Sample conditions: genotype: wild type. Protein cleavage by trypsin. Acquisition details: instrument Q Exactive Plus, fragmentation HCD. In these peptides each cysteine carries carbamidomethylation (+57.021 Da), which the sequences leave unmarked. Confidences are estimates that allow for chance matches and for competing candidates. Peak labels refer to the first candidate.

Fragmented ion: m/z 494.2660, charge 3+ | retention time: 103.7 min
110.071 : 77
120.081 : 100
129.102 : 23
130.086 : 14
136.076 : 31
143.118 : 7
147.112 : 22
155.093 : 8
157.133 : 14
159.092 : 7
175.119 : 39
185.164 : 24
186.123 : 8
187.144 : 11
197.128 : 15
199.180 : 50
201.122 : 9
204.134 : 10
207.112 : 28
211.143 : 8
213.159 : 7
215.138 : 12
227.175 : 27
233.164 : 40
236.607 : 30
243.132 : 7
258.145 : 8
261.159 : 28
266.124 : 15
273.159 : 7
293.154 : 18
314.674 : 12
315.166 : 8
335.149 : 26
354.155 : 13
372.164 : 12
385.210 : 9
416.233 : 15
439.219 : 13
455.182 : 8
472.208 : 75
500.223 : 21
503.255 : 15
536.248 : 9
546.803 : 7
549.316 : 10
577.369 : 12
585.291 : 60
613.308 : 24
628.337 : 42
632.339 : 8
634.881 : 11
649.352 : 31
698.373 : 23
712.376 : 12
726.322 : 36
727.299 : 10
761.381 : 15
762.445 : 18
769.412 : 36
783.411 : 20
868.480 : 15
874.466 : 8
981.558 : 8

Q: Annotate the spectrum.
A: [(120.081, "imm(F)"), (110.071, "imm(H)"), (472.208, "y3"), (585.291, "y4"), (199.180, "int LL-CO"), (175.119, "y1"), (769.412, "y6"), (236.607, "y3(2+)"), (207.112, "a2"), (227.175, "int LL"), (335.149, "y2"), (185.164, "int LV-CO"), (613.308, "b5"), (698.373, "y5"), (500.223, "b4"), (783.411, "b7"), (416.233, "y10(3+)"), (266.124, "int HQ"), (868.480, "y7"), (354.155, "b3-H2O"), (712.376, "b6"), (372.164, "b3"), (385.210, "y6(2+)"), (455.182, "y3-NH3"), (981.558, "y8"), (546.803, "y9-NH3(2+)"), (213.159, "int LV")]

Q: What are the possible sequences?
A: SFHQLVALLHCR
Conf.: 0.99